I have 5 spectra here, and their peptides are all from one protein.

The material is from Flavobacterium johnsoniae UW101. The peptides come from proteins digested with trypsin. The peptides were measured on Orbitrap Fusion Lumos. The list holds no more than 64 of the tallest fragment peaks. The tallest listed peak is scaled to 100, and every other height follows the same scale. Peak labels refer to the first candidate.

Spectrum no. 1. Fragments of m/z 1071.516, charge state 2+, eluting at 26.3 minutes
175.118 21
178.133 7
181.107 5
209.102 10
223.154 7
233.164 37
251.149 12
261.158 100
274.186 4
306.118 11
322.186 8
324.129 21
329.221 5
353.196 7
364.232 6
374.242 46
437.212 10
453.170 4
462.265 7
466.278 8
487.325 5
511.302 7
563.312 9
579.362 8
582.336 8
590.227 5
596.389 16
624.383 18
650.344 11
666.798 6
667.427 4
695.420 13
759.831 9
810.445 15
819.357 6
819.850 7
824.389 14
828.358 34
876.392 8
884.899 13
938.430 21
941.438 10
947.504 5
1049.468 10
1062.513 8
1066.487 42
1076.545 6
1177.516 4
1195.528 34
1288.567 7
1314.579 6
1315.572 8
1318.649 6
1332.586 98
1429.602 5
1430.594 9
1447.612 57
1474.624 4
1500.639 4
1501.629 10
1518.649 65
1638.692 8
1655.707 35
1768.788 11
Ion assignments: 175.118 (y1) | 274.186 (y2) | 462.265 (y4) | 563.312 (y5) | 650.344 (y6) | 824.389 (y7) | 938.430 (y8) | 1066.487 (y9) | 1195.528 (y10) | 1332.586 (y11) | 666.798 (y11^2) | 1447.612 (y12) | 1518.649 (y13) | 759.831 (y13^2) | 1655.707 (y14) | 828.358 (y14^2) | 1768.788 (y15) | 884.899 (y15^2) | 941.438 (y16^2) | 261.158 (b2) | 374.242 (b3) | 487.325 (b4) | 624.383 (b5) | 695.420 (b6) | 810.445 (b7) | 947.504 (b8) | 1076.545 (b9) | 1318.649 (b11) | 1049.468 (y9-NH3) | 1177.516 (y10-H2O) | 1314.579 (y11-H2O) | 1315.572 (y11-NH3) | 1429.602 (y12-H2O) | 1430.594 (y12-NH3) | 1500.639 (y13-H2O) | 1501.629 (y13-NH3) | 1638.692 (y14-NH3) | 819.357 (y14-H2O^2) | 819.850 (y14-NH3^2) | 876.392 (y15-NH3^2) | 233.164 (a2) | 596.389 (a5) | 667.427 (a6) | 1062.513 (precursor-H2O^2) | 181.107 (HA-CO internal) | 209.102 (HA internal) | 223.154 (LH-CO internal) | 251.149 (LH internal) | 322.186 (LHA internal) | 324.129 (HAD internal) | 364.232 (ILH internal) | 437.212 (LHAD internal) | 453.170 (ADHE internal) | 511.302 (FILH internal)
Interpretation: LFILHADHEQNC(+71.04)STSTVR
P(correct): 90%
Other possibilities: none found

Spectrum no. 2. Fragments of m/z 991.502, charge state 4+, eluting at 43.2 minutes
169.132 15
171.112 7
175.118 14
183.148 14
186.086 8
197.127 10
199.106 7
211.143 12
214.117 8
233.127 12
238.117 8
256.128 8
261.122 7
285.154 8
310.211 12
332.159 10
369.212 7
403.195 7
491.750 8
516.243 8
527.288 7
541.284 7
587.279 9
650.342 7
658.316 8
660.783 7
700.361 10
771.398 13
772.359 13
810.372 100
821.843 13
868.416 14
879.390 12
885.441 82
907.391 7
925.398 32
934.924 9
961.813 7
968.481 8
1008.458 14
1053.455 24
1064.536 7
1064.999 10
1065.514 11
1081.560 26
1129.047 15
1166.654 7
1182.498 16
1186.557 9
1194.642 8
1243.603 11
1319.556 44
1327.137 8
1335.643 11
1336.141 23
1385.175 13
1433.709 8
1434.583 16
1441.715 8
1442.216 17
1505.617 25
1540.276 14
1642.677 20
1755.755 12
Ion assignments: 175.118 (y1) | 650.342 (y6) | 810.372 (y7) | 925.398 (y8) | 1053.455 (y9) | 1182.498 (y10) | 1319.556 (y11) | 1434.583 (y12) | 1505.617 (y13) | 1642.677 (y14) | 821.843 (y14^2) | 1755.755 (y15) | 934.924 (y16^2) | 1008.458 (y17^2) | 1064.999 (y18^2) | 1129.047 (y19^2) | 1186.557 (y20^2) | 1335.643 (y23^2) | 1385.175 (y24^2) | 1441.715 (y25^2) | 211.143 (b2) | 369.212 (b4) | 700.361 (b7) | 771.398 (b8) | 885.441 (b9) | 1081.560 (b11) | 1194.642 (b12) | 907.391 (y8-H2O) | 1327.137 (y23-NH3^2) | 868.416 (b9-NH3) | 1064.536 (b11-NH3) | 183.148 (a2) | 1166.654 (a12) | 169.132 (PV-CO internal) | 171.112 (PT-CO internal) | 186.086 (AN internal) | 197.127 (PV internal) | 199.106 (PT internal) | 214.117 (VN internal) | 233.127 (PY-CO internal) | 238.117 (PTG-H2O internal) | 256.128 (PTG internal) | 261.122 (PY internal) | 285.154 (VNA internal) | 310.211 (PVI internal) | 332.159 (PYA internal) | 403.195 (PYAA internal) | 516.243 (PTGPY internal) | 587.279 (PTGPYA internal) | 1336.141 (y23^2 isotope) | 1442.216 (y25^2 isotope)
Interpretation: LPTGPYAANPVIVNALDKLFILHADHEQN(+0.98)C(+57.02)STSTVR
P(correct): 98%
Other possibilities: none found

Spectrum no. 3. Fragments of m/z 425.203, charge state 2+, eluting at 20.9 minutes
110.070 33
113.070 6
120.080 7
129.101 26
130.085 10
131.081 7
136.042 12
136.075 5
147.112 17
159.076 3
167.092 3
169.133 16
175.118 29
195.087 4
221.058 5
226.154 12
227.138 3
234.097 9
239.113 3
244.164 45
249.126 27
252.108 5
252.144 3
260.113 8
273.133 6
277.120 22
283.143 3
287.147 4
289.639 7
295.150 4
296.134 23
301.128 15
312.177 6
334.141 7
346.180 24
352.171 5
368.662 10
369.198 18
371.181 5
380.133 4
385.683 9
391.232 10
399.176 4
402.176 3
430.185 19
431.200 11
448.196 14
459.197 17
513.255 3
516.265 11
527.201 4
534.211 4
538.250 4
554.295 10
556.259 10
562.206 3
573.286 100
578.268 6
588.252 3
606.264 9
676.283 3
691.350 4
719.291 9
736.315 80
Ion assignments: 175.118 (y1) | 312.177 (y2) | 369.198 (y3) | 516.265 (y4) | 573.286 (y5) | 287.147 (y5^2) | 736.315 (y6) | 368.662 (y6^2) | 277.120 (b2) | 334.141 (b3) | 295.150 (y2-NH3) | 352.171 (y3-NH3) | 556.259 (y5-NH3) | 719.291 (y6-NH3) | 249.126 (a2) | 167.092 (GH-CO internal) | 195.087 (GH internal) | 221.058 (M(+31.99)G internal) | 399.176 (GFGH internal) | 110.070 (H immonium) | 120.080 (F immonium)
Interpretation: LM(+31.99)GFGHR
P(correct): 90%
Other possibilities: none found

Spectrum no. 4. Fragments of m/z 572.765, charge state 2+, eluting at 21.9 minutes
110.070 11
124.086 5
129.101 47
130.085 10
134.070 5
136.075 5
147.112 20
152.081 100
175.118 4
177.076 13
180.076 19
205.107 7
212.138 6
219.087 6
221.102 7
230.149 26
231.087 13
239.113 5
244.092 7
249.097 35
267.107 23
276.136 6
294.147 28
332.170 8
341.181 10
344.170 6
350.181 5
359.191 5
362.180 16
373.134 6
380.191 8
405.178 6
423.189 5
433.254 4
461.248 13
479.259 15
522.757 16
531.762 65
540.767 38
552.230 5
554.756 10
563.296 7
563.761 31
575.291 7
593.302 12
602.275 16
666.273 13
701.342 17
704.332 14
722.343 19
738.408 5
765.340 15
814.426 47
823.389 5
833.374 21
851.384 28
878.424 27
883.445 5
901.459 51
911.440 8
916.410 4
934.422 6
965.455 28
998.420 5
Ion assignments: 147.112 (y1) | 294.147 (y2) | 423.189 (y3) | 552.230 (y4) | 666.273 (y5) | 765.340 (y6) | 878.424 (y7) | 965.455 (y8) | 180.076 (b1) | 267.107 (b2) | 380.191 (b3) | 479.259 (b4) | 593.302 (b5) | 722.343 (b6) | 851.384 (b7) | 998.420 (b8) | 129.101 (y1-H2O) | 130.085 (y1-NH3) | 230.149 (y2-CH4SO) | 276.136 (y2-H2O) | 359.191 (y3-CH4SO) | 405.178 (y3-H2O) | 602.275 (y5-CH4SO) | 701.342 (y6-CH4SO) | 814.426 (y7-CH4SO) | 901.459 (y8-CH4SO) | 249.097 (b2-H2O) | 362.180 (b3-H2O) | 461.248 (b4-H2O) | 575.291 (b5-H2O) | 704.332 (b6-H2O) | 833.374 (b7-H2O) | 934.422 (b8-CH4SO) | 152.081 (a1) | 239.113 (a2) | 823.389 (a7) | 540.767 (precursor-CH4SO^2) | 563.761 (precursor-H2O^2) | 244.092 (NE internal) | 373.134 (NEE internal) | 110.070 (H immonium)
Interpretation: (+42.01)-HSLVNEEM(+15.99)K
P(correct): 90%
Other possibilities: none found

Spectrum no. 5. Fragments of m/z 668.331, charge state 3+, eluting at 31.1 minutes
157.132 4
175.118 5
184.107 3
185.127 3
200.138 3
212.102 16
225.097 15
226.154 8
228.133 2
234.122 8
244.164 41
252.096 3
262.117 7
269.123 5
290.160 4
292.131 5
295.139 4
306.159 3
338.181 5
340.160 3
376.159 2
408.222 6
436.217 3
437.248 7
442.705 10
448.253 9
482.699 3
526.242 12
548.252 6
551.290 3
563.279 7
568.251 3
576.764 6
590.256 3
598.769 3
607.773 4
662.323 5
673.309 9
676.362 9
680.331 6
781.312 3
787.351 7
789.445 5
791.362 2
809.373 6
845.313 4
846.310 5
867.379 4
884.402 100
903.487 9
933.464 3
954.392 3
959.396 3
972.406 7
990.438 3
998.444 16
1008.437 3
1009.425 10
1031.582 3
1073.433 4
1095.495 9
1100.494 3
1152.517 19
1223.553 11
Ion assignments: 244.164 (y2) | 448.253 (y4) | 563.279 (y5) | 676.362 (y6) | 789.445 (y7) | 903.487 (y8) | 1031.582 (y9) | 662.323 (y11^2) | 933.464 (y16^2) | 225.097 (b2) | 338.181 (b3) | 437.248 (b4) | 551.290 (b5) | 680.331 (b6) | 809.373 (b7) | 972.406 (b8) | 1100.494 (b9) | 607.773 (b10^2) | 226.154 (y2-H2O) | 791.362 (b7-H2O) | 954.392 (b8-H2O) | 598.769 (b10-H2O^2)
Interpretation: HSLVNEEM(+31.99)KNIIDGFPK
P(correct): 90%
Other possibilities: none found

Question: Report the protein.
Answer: Citrate synthase (Fjoh_0367, A5FN11).

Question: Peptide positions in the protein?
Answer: HSLVNEEMK (110-118), HSLVNEEMKNIIDGFPK (110-126), LPTGPYAANPVIVNALDKLFILHADHEQNCSTSTVR (204-239), LFILHADHEQNCSTSTVR (222-239), LMGFGHR (301-307).

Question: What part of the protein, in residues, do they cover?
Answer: Covered: 60 of 425 residues = 14%.